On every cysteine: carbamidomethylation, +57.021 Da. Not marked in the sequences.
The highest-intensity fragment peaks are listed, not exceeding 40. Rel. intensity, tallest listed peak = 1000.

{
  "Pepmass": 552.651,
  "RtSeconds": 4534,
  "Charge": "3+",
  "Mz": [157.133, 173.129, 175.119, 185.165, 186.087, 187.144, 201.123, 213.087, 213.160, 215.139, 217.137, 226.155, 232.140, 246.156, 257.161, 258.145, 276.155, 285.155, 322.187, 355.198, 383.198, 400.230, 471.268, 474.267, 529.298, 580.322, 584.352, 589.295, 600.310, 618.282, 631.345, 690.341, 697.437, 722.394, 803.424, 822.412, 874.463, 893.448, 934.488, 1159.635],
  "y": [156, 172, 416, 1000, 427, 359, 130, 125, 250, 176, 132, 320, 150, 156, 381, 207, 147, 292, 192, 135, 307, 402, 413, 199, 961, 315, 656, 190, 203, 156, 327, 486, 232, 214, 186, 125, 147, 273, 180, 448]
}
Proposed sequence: IVGGAVPKEYIPGVEK
ID confidence: highly likely, 90%
Also possible: nothing close
Modifications: none
Monoisotopic mass: 1654.9294 Da
Matched intensity: 42%
Protein's organism: Ruegeria pomeroyi
Residues whose order the peaks leave open: I1-V2, G3-V6, P7-K8, E9-I11, P12-V14, E15-K16
Fragment assignments:
  276.16 y2
  529.30 y5
  934.49 y8
  1159.64 y10
  580.32 y10^2
  722.39 y14^2
  213.16 b2
  258.15 y2-H2O
  185.17 a2
  186.09 int. GGA
  285.16 int. VGGA
  355.20 int. PKE
  631.35 int. PKEYI
Looks chimeric with: YEDGEQAYILAPQR/3 at m/z 551.60, with y1 175.12, y3 400.23, y4 471.27, y5 584.35, y6 697.44

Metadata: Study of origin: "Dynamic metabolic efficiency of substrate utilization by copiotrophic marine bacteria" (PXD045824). The study covers Alteromonas macleodii and Ruegeria pomeroyi DSS-3. Recorded for this sample: strain: DSS-3; material: cells; medium: glucose + acetate. Enzyme used for proteolysis: trypsin. The mass spectrometer was Orbitrap Fusion.